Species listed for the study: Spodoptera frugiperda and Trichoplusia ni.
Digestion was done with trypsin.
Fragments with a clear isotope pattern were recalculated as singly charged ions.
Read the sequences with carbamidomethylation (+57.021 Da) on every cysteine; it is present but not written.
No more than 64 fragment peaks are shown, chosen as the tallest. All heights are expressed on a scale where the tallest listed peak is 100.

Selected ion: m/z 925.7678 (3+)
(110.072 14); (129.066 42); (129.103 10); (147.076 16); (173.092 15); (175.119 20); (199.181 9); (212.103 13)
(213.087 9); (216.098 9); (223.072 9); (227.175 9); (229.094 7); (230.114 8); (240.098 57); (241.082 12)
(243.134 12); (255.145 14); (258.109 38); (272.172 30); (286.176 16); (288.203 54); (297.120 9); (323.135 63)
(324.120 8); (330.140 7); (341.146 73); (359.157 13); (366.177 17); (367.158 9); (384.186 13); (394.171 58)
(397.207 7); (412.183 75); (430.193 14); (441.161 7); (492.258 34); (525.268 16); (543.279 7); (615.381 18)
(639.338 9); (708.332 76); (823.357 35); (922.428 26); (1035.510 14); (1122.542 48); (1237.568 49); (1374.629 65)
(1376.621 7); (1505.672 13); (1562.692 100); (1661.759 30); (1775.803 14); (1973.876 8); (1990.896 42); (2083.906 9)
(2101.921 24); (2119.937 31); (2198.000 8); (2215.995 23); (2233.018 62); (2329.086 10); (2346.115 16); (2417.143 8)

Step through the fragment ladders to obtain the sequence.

Taking the precursor at m/z 925.7678 with its charge of 3+, we get a neutral mass of 2774.282 Da.

Here is the y series, read from the C-terminus and starting from water plus a proton (19.018):
y1 175.119: +156.101 = R
y2 272.172: +97.053 = P
y4 492.258: +220.086 = possibly G + Y
y6 708.332: +216.074 = possibly D + T, or E + S
y7 823.357: +115.025 = D
y8 922.428: +99.071 = V
y9 1035.510: +113.082 = L/I
y10 1122.542: +87.032 = S
y11 1237.568: +115.026 = D
y12 1374.629: +137.061 = H
y13 1505.672: +131.043 = M
y14 1562.692: +57.020 = G
y15 1661.759: +99.067 = V
y16 1775.803: +114.044 = N
y18 1990.896: +215.093 = possibly N + T, or Q + S
y19 2119.937: +129.041 = E
y20 2233.018: +113.081 = L/I
y21 2346.115: +113.097 = L/I
y22 2417.143: +71.028 = A
From the end of the y ladder to the whole peptide (MH+): 358.15 = a gap of unknown composition

b ladder, read from the N-terminal end, beginning with a proton (1.007):
b2 258.109: +257.102 = possibly A + W, or C(+57.02) + P, or E + Q
b3 359.157: +101.048 = T
b4 430.193: +71.036 = A
b5 543.279: +113.086 = L/I

Reading, N- to C-terminus: [257.102]TALLE[215.093]NVGMHDSLVD[216.074][220.086]PR (unresolved stretches are given as masses). L stands for leucine or isoleucine, which have the same mass.

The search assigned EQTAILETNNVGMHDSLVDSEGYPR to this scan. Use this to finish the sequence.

- EQ: calculated 257.101, observed 257.102
- TN: calculated 215.091, observed 215.093
- SE: calculated 216.075, observed 216.074
- GY: calculated 220.085, observed 220.086
Total: 2774.282 Da calculated, 2774.282 Da from the precursor.

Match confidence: 0.99
Peaks accounted for: immonium H 110.072, TA internal 173.092, y1 175.119, IL-CO internal 199.181, TN internal 216.098, IL internal 227.175, NN internal 229.094, a2 230.114, b2-H2O 240.098, b2-NH3 241.082, LE internal 243.134, y2-NH3 255.145, b2 258.109, y2 272.172, TAI internal 286.176, TNN internal 330.140, b3-H2O 341.146, b3 359.157, y7++ 412.183, b4 430.193, y4 492.258, b5-H2O 525.268, b5 543.279, b6-NH3 639.338, y6 708.332, y7 823.357, y8 922.428, y9 1035.510, y10 1122.542, y11 1237.568, y12 1374.629, y13 1505.672, y14 1562.692, y15 1661.759, y16 1775.803, y18-NH3 1973.876, y18 1990.896, y19-H2O 2101.921, y19 2119.937, y20-NH3 2215.995, y20 2233.018, y21-NH3 2329.086, y21 2346.115, y22 2417.143